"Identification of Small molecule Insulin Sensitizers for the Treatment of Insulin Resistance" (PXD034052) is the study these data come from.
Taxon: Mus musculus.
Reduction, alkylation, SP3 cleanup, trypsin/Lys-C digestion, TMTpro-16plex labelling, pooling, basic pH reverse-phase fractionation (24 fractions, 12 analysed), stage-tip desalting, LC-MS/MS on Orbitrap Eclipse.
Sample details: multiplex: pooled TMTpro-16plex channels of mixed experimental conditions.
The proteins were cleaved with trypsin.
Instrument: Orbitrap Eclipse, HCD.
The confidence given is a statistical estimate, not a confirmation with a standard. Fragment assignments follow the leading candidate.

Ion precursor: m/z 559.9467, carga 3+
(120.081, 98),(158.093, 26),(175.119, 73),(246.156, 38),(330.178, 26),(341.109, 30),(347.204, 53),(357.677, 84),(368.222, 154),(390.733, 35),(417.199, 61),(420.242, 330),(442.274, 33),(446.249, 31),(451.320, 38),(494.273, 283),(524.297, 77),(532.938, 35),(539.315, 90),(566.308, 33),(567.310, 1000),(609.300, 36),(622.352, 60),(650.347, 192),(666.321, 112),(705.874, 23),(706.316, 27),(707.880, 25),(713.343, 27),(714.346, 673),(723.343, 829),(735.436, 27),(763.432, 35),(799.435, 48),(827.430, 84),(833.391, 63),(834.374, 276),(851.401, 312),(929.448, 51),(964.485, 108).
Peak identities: 567.310: b2+, 723.343: y7+, 714.346: b3+, 420.242: b1+, 851.401: y8+, 494.273: y4+, 834.374: y8-NH3+, 650.347: b3-CH4SO+, 666.321: y6+, 964.485: y9+, 120.081: imm. F, 539.315: a2+, 827.430: b4+, 175.119: y1+, 833.391: y8-H2O+, 417.199: y8-H2O++, 347.204: y3+, 799.435: a4+, 246.156: y2+, 609.300: y5+, 763.432: b4-CH4SO+, 706.316: y7-NH3+, 330.178: y3-NH3+, 158.093: y1-NH3+
Putative peptide: [TMTpro]-DFM[Oxidation]IQGGDFTAR (0.99)
Molecular formula: C67[13C]7H113N17[15N]2O23S
Calculated monoisotopic mass: 1676.8153 Da
Intensity explained: 86%
Cleavages seen: 11 of 11
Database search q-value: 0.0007
Observed mass: 1676.818 Da
Order not fixed by the main ion series: none